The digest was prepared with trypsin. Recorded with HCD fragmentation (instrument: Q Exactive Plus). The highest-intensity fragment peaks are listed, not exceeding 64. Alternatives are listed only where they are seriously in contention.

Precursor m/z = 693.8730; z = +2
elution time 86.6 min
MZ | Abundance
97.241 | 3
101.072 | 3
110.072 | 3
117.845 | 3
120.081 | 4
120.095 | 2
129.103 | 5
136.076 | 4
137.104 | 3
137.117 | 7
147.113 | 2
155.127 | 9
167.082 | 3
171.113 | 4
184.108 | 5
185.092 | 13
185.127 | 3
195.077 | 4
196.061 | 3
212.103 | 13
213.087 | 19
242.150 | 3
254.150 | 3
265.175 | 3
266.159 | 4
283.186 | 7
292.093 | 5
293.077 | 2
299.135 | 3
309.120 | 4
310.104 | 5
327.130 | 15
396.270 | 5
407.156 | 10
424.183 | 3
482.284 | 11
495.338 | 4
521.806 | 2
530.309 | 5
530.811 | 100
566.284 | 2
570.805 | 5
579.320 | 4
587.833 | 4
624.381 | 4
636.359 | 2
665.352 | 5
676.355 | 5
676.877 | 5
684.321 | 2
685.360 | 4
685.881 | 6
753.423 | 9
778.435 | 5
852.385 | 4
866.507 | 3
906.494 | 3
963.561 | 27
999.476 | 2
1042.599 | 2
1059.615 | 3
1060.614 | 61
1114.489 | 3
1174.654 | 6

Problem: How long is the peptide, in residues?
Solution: It contains 12 residues.

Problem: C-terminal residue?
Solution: The residue is lysine (K).

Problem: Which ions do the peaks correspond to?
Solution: y1 +K[Label:13C(6)15N(2)] 155.127 | y2 +Q 283.186 | y3 +I 396.270 | y4 +V 495.338 | y5 +E 624.381 | y6 +E 753.423 | y7 +I 866.507 | y8 +P 963.561 | y8^2+ 482.284 | y9 +P 1060.614 | y9^2+ 530.811 | y10 +N 1174.654 | y10^2+ 587.833 | y11^2+ +P 636.359 | b2 +DP 213.087 | b3 +N 327.130 | b4 +P 424.183 | y1-H2O 137.117 | y2-H2O 265.175 | y2-NH3 266.159 | y9-H2O 1042.599 | y9-H2O^2+ 521.806 | y10-NH3^2+ 579.320 | b2-H2O 195.077 | b3-H2O 309.120 | b3-NH3 310.104 | b4-NH3 407.156 | a2 185.092 | a3 299.135 | precursor-NH3^2+ 685.360 | int(PN-CO) 184.108 | int(PN) 212.103 | int(IQ) 242.150 | int(PPIEE) 566.284 | int(PPIEEV) 665.352 | immonium Q 101.072

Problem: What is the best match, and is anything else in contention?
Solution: DPNPPIEEVIQK[Label:13C(6)15N(2)] (almost certain)

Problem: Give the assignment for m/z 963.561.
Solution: m/z 963.561 is assigned as y8, that is, the last 8 residues (PIEEVIQK), charge 1+.

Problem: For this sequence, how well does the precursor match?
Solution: Calculated m/z 693.8714 implies an error of +2.3 ppm.

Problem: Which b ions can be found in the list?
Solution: b2, b3 and b4.

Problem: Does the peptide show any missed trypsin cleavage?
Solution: No.